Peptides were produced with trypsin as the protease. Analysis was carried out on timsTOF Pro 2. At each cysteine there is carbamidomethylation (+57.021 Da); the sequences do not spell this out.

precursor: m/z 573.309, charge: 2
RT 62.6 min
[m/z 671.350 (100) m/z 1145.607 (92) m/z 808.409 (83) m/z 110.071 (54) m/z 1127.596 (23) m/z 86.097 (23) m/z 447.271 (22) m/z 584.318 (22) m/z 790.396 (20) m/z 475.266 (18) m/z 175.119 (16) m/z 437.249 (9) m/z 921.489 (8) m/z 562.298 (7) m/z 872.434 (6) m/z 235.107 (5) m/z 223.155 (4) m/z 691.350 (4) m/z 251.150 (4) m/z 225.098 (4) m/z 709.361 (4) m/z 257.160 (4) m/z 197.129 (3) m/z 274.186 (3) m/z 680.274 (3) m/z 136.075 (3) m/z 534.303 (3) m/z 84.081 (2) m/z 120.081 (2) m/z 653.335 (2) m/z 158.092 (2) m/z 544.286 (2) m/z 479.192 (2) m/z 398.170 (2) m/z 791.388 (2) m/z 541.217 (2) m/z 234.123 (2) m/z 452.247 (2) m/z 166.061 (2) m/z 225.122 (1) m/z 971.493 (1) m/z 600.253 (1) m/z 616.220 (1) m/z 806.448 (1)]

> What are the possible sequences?
[Gln->pyro-Glu]-QLLHSFYVR 99%

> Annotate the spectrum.
86.10 imm. L/I
110.07 imm. H
120.08 imm. F
136.08 imm. Y
158.09 y1-NH3
175.12 y1
197.13 a2
223.16 internal LH-CO
225.10 internal HS
225.12 b2
235.11 internal SF
251.15 internal LH
257.16 y2-NH3
274.19 y2
398.17 internal SFY
437.25 y3
447.27 a4
452.25 y7-H2O 2+
475.27 b4
534.30 a5
544.29 b5-H2O
562.30 b5
584.32 y4
653.34 y5-H2O
671.35 y5
691.35 b6-H2O
709.36 b6
790.40 y6-H2O
791.39 y6-NH3
808.41 y6
872.43 b7
921.49 y7
971.49 b8
1145.61 p